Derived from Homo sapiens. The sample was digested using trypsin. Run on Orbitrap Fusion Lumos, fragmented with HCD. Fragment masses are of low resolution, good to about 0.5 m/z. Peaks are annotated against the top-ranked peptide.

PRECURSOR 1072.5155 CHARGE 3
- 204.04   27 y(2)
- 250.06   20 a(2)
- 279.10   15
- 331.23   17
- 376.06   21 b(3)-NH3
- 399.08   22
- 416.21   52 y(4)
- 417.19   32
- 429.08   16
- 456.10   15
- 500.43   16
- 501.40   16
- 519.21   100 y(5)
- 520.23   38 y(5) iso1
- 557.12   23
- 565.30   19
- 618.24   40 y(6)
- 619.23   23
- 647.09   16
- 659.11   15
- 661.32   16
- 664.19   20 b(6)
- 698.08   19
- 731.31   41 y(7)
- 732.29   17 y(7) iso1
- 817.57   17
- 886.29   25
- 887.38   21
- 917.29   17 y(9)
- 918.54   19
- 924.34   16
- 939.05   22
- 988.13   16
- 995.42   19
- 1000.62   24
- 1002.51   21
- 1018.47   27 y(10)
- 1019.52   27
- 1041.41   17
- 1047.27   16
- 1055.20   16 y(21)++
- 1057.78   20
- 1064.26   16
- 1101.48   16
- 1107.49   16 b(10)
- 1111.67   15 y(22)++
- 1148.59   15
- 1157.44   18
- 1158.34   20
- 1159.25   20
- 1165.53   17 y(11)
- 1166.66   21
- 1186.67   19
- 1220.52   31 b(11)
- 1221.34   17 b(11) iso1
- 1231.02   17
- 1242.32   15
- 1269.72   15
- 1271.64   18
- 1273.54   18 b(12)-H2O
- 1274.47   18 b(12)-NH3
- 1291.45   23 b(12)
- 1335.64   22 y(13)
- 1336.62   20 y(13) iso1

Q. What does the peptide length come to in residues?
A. A total of 31 residues.

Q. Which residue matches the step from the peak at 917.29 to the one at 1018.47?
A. Observed difference: 101.18. Matching residue: threonine (T). Residue mass: 101.05.

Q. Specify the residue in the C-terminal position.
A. Lysine, K.

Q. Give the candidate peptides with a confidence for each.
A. NYDGDVQSDILAQGFGSLGLM[Oxidation]TSVLVCPDGK (secure)